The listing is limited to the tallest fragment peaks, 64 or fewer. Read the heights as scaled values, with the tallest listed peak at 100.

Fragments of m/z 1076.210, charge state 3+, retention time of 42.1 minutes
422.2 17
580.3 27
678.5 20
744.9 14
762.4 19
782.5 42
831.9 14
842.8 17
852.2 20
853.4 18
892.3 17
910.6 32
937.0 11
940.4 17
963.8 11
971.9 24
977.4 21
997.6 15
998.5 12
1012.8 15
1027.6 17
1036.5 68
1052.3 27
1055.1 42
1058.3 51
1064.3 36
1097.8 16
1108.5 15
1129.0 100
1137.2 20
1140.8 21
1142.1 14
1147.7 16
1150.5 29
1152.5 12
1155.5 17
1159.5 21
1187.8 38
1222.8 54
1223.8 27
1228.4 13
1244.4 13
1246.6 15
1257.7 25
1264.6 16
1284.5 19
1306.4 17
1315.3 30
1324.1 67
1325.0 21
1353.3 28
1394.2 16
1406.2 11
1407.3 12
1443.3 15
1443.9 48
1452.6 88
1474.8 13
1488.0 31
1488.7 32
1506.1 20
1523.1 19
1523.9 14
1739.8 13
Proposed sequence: TAQIIVNNEHPQQETPAAEASSGATTGTVAAR[Label:13C(6)]
Chance of being right: 0.90
Modifications: a heavy SILAC label on R32
Monoisotopic mass: 3225.5957 Da
Share of listed intensity explained: 47%
Protein: EGF-containing fibulin-like extracellular matrix protein 1 (Efemp1, Q8BPB5)
Residues: 74-105
Species: Mus musculus
Measured neutral mass: 3225.608 Da
Order not shown by the fragments: T1-I4, I5-N7, N8-T15, P16-A17, A20-S21, G27-T28, A31-R32
Annotation:
422.2,y_4
580.3,y_6
782.5,y_8
910.6,y_10
997.6,y_11
1155.5,y_13
1284.5,y_14
678.5,y_15++
762.4,y_17++
1244.4,y_25++
1407.3,y_28++
971.9,b_18++
1036.5,b_19++
1159.5,b_22++
1187.8,b_23++
1222.8,b_24++
1324.1,b_26++
1452.6,b_29++
1488.0,b_30++
1027.6,b_19-H2O++
1264.6,b_25-H2O++
1315.3,b_26-H2O++
1394.2,b_28-H2O++
1443.9,b_29-H2O++
998.5,y_11 isotope

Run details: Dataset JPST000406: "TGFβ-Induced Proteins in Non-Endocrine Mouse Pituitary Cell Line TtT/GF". Derived from Mus musculus. Sample conditions: strain: TtT/GF; material: cultured cells; silac mix: vehicle (light) and SB431542 TGFβ receptor I inhibitor (heavy); fraction: fraction 5. The digest was prepared with trypsin. Which instrument? LTQ Orbitrap. Fragments were measured at unit resolution, so match them within 0.5 m/z.